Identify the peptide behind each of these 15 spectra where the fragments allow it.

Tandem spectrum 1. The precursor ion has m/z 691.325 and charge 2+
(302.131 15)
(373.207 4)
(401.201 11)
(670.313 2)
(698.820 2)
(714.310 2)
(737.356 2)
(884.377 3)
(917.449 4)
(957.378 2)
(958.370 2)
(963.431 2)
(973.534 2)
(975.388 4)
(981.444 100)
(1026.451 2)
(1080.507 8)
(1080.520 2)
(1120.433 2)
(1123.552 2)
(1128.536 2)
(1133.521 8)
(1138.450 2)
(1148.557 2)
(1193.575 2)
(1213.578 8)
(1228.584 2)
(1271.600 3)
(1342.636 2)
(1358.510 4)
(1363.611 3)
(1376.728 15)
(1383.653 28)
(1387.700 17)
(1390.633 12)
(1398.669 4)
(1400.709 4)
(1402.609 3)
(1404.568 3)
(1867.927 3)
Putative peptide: SDVVPM[Oxidation]TAENFR
Est. probability: 0.90
Not ruled out: none
Elemental formula: C58H92N16O21S | Calculated mass: 1380.6344 Da | Matched intensity: 48% | Organism: Mus musculus
Peak annotations:
737.356  y6
884.377  y7
981.444  y8
1080.520  y9
302.131  b3
401.201  b4
917.449  y8-CH4SO
963.431  y8-H2O
373.207  a4

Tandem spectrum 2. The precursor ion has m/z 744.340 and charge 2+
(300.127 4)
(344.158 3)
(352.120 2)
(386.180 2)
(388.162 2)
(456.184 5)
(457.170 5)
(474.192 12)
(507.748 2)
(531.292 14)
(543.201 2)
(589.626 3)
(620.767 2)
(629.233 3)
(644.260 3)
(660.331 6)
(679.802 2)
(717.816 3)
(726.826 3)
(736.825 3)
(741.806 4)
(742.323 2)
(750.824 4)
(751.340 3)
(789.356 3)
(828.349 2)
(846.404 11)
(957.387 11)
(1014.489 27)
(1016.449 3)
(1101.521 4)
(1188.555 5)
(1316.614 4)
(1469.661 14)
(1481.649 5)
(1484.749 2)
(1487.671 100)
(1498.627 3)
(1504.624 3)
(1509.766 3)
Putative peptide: GGGQSSPQEEPTWK
Est. probability: 0.90
Not ruled out: none
Elemental formula: C63H94N18O24 | Calculated mass: 1486.6688 Da | Matched intensity: 68% | Organism: Mus musculus
Peak annotations:
531.292  y4
660.331  y5
1014.489  y8
507.748  y8²⁺
1101.521  y9
1188.555  y10
1316.614  y11
300.127  b4
474.192  b6
828.349  b9
957.387  b10
456.184  b6-H2O
457.170  b6-NH3
1487.671  parent

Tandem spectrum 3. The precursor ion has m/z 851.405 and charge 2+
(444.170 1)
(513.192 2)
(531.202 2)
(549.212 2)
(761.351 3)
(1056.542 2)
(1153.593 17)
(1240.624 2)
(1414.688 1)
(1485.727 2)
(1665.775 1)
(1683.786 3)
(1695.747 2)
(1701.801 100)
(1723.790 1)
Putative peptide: SEASSSPPVVTSSSHSR
Est. probability: 0.90
Not ruled out: none
Elemental formula: C68H112N22O29 | Calculated mass: 1700.7966 Da | Matched intensity: 93% | Organism: Mus musculus
Peak annotations:
761.351  y7
1056.542  y10
1153.593  y11
1240.624  y12
1414.688  y14
1485.727  y15
549.212  b6
444.170  b5-H2O
531.202  b6-H2O
1701.801  parent

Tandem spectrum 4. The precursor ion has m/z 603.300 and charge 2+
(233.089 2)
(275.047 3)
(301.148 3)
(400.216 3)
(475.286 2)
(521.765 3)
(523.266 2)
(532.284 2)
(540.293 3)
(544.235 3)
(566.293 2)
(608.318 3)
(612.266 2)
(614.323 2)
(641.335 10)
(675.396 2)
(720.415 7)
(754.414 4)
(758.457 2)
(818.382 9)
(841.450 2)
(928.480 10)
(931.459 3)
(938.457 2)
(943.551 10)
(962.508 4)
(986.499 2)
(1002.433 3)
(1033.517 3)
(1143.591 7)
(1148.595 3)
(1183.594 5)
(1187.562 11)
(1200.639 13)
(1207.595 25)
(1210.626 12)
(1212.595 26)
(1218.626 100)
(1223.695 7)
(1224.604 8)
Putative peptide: YNSSLTEHVR
Est. probability: 0.90
Not ruled out: none
Elemental formula: C51H80N16O18 | Calculated mass: 1204.5836 Da | Matched intensity: 11% | Organism: Mus musculus
Peak annotations:
540.293  y4
641.335  y5
754.414  y6
841.450  y7
928.480  y8
521.765  y9²⁺
523.266  y4-NH3

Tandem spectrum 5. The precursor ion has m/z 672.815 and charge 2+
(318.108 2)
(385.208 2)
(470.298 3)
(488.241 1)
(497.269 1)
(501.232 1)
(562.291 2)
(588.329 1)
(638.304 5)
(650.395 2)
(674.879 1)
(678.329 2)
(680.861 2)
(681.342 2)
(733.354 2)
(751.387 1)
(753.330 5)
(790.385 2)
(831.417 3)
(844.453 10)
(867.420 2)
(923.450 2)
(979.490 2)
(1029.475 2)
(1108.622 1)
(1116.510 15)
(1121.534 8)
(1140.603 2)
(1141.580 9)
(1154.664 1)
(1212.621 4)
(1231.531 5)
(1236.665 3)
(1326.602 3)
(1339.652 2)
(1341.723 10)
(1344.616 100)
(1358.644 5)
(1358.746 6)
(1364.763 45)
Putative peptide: LDSYLDHYYR
Est. probability: 0.90
Not ruled out: none
Elemental formula: C62H85N15O19 | Calculated mass: 1343.6146 Da | Matched intensity: 47% | Organism: Mus musculus
Peak annotations:
638.304  y4
753.330  y5
1029.475  y7
1116.510  y8
1231.531  y9
1344.616  parent

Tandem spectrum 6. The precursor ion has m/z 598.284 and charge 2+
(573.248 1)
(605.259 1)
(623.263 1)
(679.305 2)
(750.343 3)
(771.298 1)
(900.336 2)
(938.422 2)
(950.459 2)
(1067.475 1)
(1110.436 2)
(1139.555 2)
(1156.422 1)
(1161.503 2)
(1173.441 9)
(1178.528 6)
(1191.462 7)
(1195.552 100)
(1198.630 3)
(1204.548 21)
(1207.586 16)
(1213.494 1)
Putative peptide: KEEADSFNQK
Est. probability: 0.90
Not ruled out: none
Elemental formula: C50H78N14O20 | Calculated mass: 1194.5517 Da | Matched intensity: 56% | Organism: Mus musculus
Peak annotations:
938.422  y8
1067.475  y9
573.248  b5
1195.552  parent

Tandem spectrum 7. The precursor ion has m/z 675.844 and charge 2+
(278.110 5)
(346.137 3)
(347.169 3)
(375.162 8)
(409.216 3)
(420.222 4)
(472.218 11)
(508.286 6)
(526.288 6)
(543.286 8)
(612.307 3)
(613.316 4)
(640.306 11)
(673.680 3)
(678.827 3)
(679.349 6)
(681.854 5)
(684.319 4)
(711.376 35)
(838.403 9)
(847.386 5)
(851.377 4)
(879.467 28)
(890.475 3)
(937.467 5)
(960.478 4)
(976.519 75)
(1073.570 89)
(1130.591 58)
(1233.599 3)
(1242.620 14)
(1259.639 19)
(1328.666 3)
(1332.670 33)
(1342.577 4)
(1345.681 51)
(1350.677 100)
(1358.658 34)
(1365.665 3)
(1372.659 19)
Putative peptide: GYGPPPAPAPAAER
Est. probability: 0.90
Not ruled out: none
Elemental formula: C61H91N17O18 | Calculated mass: 1349.6728 Da | Matched intensity: 62% | Organism: Mus musculus
Peak annotations:
543.286  y5
711.376  y7
879.467  y9
976.519  y10
1073.570  y11
1130.591  y12
278.110  b3
375.162  b4
472.218  b5
640.306  b7
347.169  a4
1350.677  parent

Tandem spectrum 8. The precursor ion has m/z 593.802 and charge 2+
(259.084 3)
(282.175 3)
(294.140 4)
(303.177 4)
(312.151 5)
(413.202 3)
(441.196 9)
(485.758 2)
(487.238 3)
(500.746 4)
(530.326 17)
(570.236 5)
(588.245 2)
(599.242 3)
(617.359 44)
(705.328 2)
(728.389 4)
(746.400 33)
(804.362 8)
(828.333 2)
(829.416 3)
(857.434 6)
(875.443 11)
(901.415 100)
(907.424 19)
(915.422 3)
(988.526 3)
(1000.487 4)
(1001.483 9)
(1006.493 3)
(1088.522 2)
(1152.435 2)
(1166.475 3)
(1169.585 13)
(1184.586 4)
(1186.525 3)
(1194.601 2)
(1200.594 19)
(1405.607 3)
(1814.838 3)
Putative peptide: [Gln->pyro-Glu]-QETVTDLAAAGK
Est. probability: 0.60
Not ruled out: none
Peak annotations:
530.326  y6
746.400  y8
441.196  b4
728.389  y8-H2O
413.202  a4

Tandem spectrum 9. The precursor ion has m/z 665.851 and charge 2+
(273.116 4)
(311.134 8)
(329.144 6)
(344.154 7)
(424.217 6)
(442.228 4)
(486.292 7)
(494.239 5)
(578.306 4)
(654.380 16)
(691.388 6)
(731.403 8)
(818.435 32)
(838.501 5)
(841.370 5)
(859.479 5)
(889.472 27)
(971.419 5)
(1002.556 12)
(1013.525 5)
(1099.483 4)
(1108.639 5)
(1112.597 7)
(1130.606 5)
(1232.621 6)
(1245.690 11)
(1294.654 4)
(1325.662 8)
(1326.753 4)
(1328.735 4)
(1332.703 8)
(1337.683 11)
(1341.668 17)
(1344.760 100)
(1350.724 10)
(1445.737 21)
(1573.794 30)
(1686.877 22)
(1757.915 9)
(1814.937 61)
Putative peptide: EAQLASSQEIVR
Est. probability: 0.90
Not ruled out: none
Elemental formula: C55H95N17O21 | Calculated mass: 1329.6888 Da | Matched intensity: 22% | Organism: Mus musculus
Peak annotations:
731.403  y6
818.435  y7
889.472  y8
1002.556  y9
1130.606  y10
329.144  b3
442.228  b4
1112.597  y10-H2O
311.134  b3-H2O
424.217  b4-H2O

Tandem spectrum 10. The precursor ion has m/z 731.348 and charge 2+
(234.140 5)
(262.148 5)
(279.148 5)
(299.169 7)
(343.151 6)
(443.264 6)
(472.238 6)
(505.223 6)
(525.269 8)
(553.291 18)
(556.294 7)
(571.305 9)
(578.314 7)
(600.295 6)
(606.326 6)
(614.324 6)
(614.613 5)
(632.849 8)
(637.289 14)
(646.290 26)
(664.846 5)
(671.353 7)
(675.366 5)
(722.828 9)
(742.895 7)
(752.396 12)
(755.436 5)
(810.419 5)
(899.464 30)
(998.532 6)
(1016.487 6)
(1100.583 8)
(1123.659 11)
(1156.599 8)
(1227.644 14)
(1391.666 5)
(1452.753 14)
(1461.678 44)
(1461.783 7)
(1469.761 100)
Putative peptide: AVQM[Oxidation]GMSSVFFNK
Est. probability: 0.90
Not ruled out: none
Elemental formula: C64H100N16O19S2 | Calculated mass: 1460.6792 Da | Matched intensity: 23% | Organism: Mus musculus
Peak annotations:
1016.487  y9
646.290  y11²⁺
299.169  b3
810.419  y7-H2O
637.289  y11-H2O²⁺
722.828  parent-NH3²⁺
1461.678  parent

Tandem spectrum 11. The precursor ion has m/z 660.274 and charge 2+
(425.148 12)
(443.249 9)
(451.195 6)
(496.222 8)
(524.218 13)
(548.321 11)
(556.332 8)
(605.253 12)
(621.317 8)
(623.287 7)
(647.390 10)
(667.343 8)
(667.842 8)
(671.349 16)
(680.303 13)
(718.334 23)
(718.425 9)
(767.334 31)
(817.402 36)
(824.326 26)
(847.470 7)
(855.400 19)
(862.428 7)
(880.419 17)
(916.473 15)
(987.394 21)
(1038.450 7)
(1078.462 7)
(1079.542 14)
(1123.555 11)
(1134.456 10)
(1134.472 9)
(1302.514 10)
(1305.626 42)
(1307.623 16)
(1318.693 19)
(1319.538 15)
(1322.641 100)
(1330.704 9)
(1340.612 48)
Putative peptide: ANFYC[Carbamidomethyl]ELC[Carbamidomethyl]DK
Est. probability: 0.90
Not ruled out: none
Elemental formula: C56H82N14O19S2 | Calculated mass: 1318.5322 Da | Matched intensity: 12%
Peak annotations:
824.326  y6
987.394  y7
1134.456  y8
496.222  b4
1319.538  parent

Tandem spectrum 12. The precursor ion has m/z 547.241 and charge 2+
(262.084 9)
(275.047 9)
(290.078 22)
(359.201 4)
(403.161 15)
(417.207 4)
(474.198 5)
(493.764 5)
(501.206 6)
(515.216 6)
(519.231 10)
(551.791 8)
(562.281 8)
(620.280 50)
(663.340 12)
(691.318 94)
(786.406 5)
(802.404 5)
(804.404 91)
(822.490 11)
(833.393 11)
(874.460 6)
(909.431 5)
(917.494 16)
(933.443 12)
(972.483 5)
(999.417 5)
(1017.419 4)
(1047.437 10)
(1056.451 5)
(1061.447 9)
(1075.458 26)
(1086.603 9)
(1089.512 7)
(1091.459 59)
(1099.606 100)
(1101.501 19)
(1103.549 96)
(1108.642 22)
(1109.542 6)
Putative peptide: C[Carbamidomethyl]ELATC[Carbamidomethyl]SPR
Est. probability: 0.99
Not ruled out: none
Elemental formula: C42H72N14O16S2 | Calculated mass: 1092.4692 Da | Matched intensity: 38% | Organism: Mus musculus
Peak annotations:
359.201  y3
519.231  y4
620.280  y5
691.318  y6
804.404  y7
933.443  y8
290.078  b2
403.161  b3
474.198  b4
262.084  a2

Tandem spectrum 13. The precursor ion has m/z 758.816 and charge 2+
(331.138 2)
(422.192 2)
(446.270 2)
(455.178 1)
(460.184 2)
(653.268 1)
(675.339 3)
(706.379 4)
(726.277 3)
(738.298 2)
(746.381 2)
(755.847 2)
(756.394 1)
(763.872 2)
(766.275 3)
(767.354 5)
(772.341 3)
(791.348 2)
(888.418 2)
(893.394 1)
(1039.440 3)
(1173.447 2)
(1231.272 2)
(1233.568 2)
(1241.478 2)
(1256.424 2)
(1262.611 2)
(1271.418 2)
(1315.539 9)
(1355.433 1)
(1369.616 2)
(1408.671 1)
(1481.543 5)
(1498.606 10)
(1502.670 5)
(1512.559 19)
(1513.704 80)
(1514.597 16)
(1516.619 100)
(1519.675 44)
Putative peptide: GGSFEM[Oxidation]TDDDSAIR
Est. probability: 0.90
Not ruled out: none
Elemental formula: C60H93N17O27S | Calculated mass: 1515.6148 Da | Matched intensity: 34%
Peak annotations:
446.270  y4
791.348  y7
1315.539  y11
726.277  b7
331.138  b4-H2O
460.184  b5-H2O
1516.619  parent

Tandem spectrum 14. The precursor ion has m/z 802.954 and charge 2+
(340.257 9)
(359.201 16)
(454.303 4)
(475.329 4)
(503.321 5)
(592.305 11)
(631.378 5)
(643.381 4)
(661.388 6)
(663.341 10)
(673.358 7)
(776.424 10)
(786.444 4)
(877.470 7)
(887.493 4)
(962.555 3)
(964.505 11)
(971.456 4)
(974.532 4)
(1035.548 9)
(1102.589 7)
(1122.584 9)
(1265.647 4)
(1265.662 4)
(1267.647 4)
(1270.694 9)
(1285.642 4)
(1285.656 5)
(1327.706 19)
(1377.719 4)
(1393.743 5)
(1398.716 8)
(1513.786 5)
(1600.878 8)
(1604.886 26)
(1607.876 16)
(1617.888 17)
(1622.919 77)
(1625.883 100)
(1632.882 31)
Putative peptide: ILKQIC[Carbamidomethyl]MSIQRSK
Est. probability: 0.90
Not ruled out: none
Elemental formula: C68H125N21O19S2 | Calculated mass: 1603.8902 Da | Matched intensity: 4% | Organism: Mus musculus
Peak annotations:
631.378  y5
1122.584  y9
887.493  b7
974.532  b8

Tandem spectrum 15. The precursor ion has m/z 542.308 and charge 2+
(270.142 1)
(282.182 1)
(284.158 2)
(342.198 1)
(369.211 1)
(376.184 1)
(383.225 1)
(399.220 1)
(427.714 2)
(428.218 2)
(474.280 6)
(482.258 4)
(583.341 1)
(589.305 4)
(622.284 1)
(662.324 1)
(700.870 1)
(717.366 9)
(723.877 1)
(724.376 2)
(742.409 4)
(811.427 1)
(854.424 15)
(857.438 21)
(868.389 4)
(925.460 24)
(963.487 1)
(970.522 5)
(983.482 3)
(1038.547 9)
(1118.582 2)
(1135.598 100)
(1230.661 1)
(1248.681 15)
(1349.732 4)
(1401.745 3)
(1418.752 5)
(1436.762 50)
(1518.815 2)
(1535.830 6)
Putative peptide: IIDFIYTAK
Est. probability: 0.90
Not ruled out: none
Elemental formula: C53H82N10O14 | Calculated mass: 1082.6012 Da | Matched intensity: 11%
Peak annotations:
482.258  y4
742.409  y6
857.438  y7
970.522  y8
342.198  b3

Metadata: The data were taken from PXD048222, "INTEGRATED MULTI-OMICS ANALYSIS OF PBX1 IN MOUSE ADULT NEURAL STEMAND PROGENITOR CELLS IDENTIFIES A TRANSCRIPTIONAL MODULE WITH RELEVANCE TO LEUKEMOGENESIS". This one is from Mus musculus. Proteolytic enzyme: trypsin. Data acquired on timsTOF Pro 2. Where isotope peaks gave a fragment's charge, it was converted to its singly charged m/z.